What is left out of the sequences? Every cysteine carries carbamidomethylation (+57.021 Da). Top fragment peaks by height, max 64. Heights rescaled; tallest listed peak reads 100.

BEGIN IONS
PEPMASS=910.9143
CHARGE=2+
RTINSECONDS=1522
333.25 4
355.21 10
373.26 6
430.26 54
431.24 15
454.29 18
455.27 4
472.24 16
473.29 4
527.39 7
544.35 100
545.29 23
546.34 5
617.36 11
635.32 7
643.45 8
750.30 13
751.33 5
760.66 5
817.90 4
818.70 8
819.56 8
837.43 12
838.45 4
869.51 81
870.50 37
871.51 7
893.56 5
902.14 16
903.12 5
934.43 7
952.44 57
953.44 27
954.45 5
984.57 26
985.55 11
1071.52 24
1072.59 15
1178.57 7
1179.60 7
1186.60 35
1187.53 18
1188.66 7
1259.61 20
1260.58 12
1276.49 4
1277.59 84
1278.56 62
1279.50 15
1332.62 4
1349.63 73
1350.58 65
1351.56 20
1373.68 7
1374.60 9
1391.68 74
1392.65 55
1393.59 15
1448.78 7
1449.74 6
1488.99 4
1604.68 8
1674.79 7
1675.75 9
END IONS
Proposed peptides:
1. SVDAVYDSDPEVNPDAK - 99%
Chemical formula: C77H117N19O32; Calculated mass: 1819.8112 Da; Explained intensity: 89%; Protein match: Uridylate kinase (pyrH, A0A0U3FE51); Order not shown by the fragments: S1-V2, P10-E11, D15-A16
Assignments: y5+ at 544.35, b12+ at 1277.59, y8+ at 869.51, b13+ at 1391.68, y12+ at 1349.63, y12+ isotope at 1350.58, b12+ isotope at 1278.56, b9+ at 952.44, b13+ isotope at 1392.65, y4+ at 430.26, y8+ isotope at 870.50, y11+ at 1186.60, b9+ isotope at 953.44, y9+ at 984.57, y10+ at 1071.52, y5+ isotope at 545.29, b12-H2O+ at 1259.61, y11+ isotope at 1187.53, b5-H2O+ at 454.29, b5+ at 472.24, p-H2O++ at 902.14, y10+ isotope at 1072.59, y4+ isotope at 431.24, b7+ at 750.30, b8+ at 837.43, b12-H2O+ isotope at 1260.58, y9+ isotope at 985.55, b6-H2O+ at 617.36, b4-H2O+ at 355.21, b13-NH3+ at 1374.60, y6+ at 643.45, b13-H2O+ at 1373.68, y13+ at 1448.78, b6+ at 635.32, b9-H2O+ at 934.43, b16+ at 1674.79, b11+ at 1178.57, y13+ isotope at 1449.74, b4+ at 373.26, y14++ at 760.66, b7+ isotope at 751.33, b5+ isotope at 473.29, y3+ at 333.25, y15++ at 817.90, y12-NH3+ at 1332.62, b8+ isotope at 838.45

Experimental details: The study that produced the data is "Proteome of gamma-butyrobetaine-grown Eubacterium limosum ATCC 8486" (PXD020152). The biological source of the sample is Eubacterium limosum. Experimental condition: strain: ATCC 8486; genome: CP019962.1; material: cells; treatment: gamma-butyrobetaine as growth substrate; dose: 50 mM; medium: defined anaerobic low salt medium. The peptides result from digestion with trypsin. Data were collected on Orbitrap Fusion. Fragment tolerance: 0.5 m/z.